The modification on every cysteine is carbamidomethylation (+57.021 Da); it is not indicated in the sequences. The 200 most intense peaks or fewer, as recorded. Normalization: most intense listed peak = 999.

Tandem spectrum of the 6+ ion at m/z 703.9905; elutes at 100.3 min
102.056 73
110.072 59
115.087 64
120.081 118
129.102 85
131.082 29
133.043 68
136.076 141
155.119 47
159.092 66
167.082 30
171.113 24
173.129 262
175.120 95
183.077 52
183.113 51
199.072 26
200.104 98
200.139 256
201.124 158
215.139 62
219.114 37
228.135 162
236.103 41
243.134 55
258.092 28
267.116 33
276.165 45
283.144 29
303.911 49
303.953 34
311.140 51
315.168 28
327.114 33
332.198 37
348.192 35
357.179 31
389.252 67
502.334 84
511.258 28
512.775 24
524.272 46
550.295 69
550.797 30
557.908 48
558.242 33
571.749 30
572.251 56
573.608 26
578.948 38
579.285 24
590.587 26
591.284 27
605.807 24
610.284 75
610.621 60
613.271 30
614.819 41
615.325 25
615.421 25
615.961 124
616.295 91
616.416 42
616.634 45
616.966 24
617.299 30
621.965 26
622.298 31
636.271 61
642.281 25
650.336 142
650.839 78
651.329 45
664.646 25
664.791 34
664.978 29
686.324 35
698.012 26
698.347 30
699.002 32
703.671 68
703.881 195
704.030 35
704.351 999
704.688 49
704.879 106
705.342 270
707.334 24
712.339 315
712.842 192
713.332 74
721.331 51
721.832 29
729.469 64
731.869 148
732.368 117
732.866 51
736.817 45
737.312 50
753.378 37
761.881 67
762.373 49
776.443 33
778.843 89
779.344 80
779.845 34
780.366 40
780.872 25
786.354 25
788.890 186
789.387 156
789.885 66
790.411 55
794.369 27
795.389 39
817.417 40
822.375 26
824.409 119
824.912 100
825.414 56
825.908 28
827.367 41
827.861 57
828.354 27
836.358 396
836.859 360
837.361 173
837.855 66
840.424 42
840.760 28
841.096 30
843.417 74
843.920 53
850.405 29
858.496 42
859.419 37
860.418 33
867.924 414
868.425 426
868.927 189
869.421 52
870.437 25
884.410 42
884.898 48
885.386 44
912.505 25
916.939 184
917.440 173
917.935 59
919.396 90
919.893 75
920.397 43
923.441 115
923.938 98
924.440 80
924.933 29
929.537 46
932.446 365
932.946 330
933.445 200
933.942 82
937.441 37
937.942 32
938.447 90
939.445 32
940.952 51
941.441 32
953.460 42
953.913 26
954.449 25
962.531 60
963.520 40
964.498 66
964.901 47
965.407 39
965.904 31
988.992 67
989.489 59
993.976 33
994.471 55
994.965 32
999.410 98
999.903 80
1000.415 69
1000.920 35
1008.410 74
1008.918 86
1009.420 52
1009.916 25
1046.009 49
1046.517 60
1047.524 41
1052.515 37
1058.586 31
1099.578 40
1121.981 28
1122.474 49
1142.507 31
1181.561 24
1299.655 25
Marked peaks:
immonium E	102.056
immonium H	110.072
immonium C(cam)	133.043
immonium Y	136.076
immonium W	159.092
int SL-CO	173.129
y(1)	175.120
b(2)-NH3	183.077
int SL-H2O	183.113
b(2)	200.104
y(3)-NH3^2+	200.139
int SL	201.124
int IE-CO	215.139
int LN	228.135
int IE	243.134
int PC	258.092
int SLN	315.168
int NIE	357.179
y(8)^2+	550.295
y(8)^2+ isotope	550.797
b(14)^3+	557.908
b(14)^3+ isotope	558.242
b(10)^2+	571.749
int PCSLN	572.251
y(14)^3+	578.948
y(14)^3+ isotope	579.285
y(9)-H2O^2+	605.807
y(9)^2+	614.819
y(9)^2+ isotope	615.325
y(5)	616.416
y(15)^3+	621.965
y(15)^3+ isotope	622.298
y(10)^2+	650.336
y(10)^2+ isotope	650.839
b(11)^2+	664.791
b(12)^2+	721.331
b(12)^2+ isotope	721.832
y(11)^2+	731.869
y(11)^2+ isotope	732.368
y(11)^2+ 2nd isotope	732.866
y(6)	776.443
b(13)^2+	778.843
b(13)^2+ isotope	779.344
b(13)^2+ 2nd isotope	779.845
y(12)^2+	788.890
y(12)^2+ isotope	789.387
y(12)^2+ 2nd isotope	789.885
y(13)^2+	824.409
y(13)^2+ isotope	824.912
y(13)^2+ 2nd isotope	825.414
b(14)^2+	836.358
b(14)^2+ isotope	836.859
b(14)^2+ 2nd isotope	837.361
b(14)^2+ 3rd isotope	837.855
y(14)-NH3^2+	859.419
y(14)^2+	867.924
y(14)^2+ isotope	868.425
y(14)^2+ 2nd isotope	868.927
y(14)^2+ 3rd isotope	869.421
y(15)-H2O^2+	923.441
y(15)-H2O^2+ isotope	923.938
y(15)-H2O^2+ 2nd isotope	924.440
y(15)-H2O^2+ 3rd isotope	924.933
y(15)^2+	932.446
y(15)^2+ isotope	932.946
y(15)^2+ 2nd isotope	933.445
y(15)^2+ 3rd isotope	933.942
y(7)	962.531
b(16)^2+	964.901
b(16)^2+ isotope	965.407
b(16)^2+ 2nd isotope	965.904
y(16)^2+	988.992
y(16)^2+ isotope	989.489
b(17)-H2O^2+	999.410
b(17)-H2O^2+ isotope	999.903
b(17)^2+	1008.410
b(17)^2+ isotope	1008.918
b(17)^2+ 2nd isotope	1009.420
b(17)^2+ 3rd isotope	1009.916
y(17)^2+	1046.009
y(17)^2+ isotope	1046.517
y(8)	1099.578
b(19)^2+	1121.981
b(19)^2+ isotope	1122.474
y(10)	1299.655
Best hit: AQSSCHDKLDWLDDPCSLNIESANYAEHWCSLLKR
Certainty: 99%
Modified residues: only the fixed ones
Elemental formula: C180H272N52O60S3
Monoisotopic mass: 4217.8993 Da
Error: -0.0 ppm
Share of listed intensity explained: 54%
Bond coverage: 22 of 34
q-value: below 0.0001
From protein: Mucin-2 (Muc2, Q80Z19)
Species: Mus musculus
Neutral mass: 4217.899 Da
Order taken from the database: A1-Q2, S3-D10, P15-C16, S31-K34
Likely interfering peptide: WFHPNITGVEAENLLLTR, charge 3, m/z 704.04; its peaks: y(2) 276.165, y(3) 389.252, y(4) 502.334, y(5) 615.421, y(8) 929.537, b(8) 953.460, y(9) 1058.586

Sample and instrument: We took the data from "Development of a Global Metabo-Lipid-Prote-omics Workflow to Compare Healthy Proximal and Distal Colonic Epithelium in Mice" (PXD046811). The sample derives from Mus musculus. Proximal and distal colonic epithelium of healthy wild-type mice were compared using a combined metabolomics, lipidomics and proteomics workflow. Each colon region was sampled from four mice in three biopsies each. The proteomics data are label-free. Digestion was done with trypsin. Setup: Q Exactive HF-X, HCD.